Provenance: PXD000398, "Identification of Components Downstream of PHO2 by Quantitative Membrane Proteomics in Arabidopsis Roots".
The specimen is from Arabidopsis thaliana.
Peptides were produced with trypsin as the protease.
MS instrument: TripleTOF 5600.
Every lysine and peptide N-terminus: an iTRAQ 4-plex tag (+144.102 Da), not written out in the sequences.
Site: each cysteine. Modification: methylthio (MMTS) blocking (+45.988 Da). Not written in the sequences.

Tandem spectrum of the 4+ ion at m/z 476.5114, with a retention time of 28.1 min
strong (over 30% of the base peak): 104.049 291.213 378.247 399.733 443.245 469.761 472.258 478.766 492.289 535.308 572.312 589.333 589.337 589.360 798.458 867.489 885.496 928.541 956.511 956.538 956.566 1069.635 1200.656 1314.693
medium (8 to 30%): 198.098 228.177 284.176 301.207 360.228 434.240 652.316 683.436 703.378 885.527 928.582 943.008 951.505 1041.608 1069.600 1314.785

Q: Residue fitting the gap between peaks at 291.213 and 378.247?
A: The gap equals 87.034 and corresponds to serine (S), which has a residue mass of 87.032.

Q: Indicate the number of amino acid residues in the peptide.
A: 15 amino acid residues.

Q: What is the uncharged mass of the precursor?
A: 1902.016 Da, the result of (m/z minus 1.00728) times 4.

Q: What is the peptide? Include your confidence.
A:
  RPITADSALMNPNSK (prob. 99%)

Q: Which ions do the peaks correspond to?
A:
y2	378.25
y4	589.34
b8	956.54
b11	1314.69
y3	492.29
b9++	535.31
b8++	478.77
b6	798.46
b10	1200.66
precursor-NH3++++	472.26
b7-H2O	867.49
y1	291.21
b7++	443.25
y4-NH3	572.31
b7	885.50
b6++	399.73
b8-H2O++	469.76
b9	1069.60
a9	1041.61
b1	301.21
b7-H2O++	434.24
y5	703.38
b5	683.44